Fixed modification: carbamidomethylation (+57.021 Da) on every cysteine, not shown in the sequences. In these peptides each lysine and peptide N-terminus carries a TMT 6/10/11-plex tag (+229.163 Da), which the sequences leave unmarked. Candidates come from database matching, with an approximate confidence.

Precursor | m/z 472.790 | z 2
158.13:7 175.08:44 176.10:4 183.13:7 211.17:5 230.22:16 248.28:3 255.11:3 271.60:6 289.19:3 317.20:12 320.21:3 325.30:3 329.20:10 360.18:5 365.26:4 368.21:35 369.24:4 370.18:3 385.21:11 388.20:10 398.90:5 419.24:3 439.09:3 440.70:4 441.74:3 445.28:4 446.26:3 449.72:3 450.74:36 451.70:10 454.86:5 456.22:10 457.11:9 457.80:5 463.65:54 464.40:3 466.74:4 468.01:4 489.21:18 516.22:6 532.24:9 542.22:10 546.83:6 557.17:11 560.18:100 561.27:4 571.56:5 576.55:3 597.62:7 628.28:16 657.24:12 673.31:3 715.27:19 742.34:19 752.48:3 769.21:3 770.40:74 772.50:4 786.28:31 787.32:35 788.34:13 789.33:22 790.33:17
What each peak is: 175.08: y1 | 385.21: y3 | 456.22: y4 | 557.17: y5 | 628.28: y6 | 317.20: b1 | 388.20: b2 | 489.21: b3 | 560.18: b4 | 657.24: b5 | 770.40: b6 | 542.22: b4-H2O | 289.19: a1 | 360.18: a2 | 532.24: a4 | 463.65: parent-H2O^2 | 561.27: b4 isotope
Sequence: SATAPIR (0.99)
Explained intensity: 50% | Bond coverage: 6 of 6 | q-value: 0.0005 | Taxon: Paratrimastix pyriformis | Order not shown by the fragments: none

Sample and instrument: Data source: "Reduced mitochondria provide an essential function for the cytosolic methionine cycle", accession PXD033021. Source species: Paratrimastix pyriformis. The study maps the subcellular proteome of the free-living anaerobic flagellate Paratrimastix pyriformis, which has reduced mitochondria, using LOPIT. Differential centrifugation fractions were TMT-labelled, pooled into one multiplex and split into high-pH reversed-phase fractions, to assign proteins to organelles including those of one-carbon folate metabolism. Conditions of this sample: material: cells; tmt channels: differential centrifugation subcellular fractions (LOPIT). The enzyme used for digestion was trypsin. Data were collected with CID fragmentation on Orbitrap Fusion. MS2 resolution: low (0.5 m/z tolerance).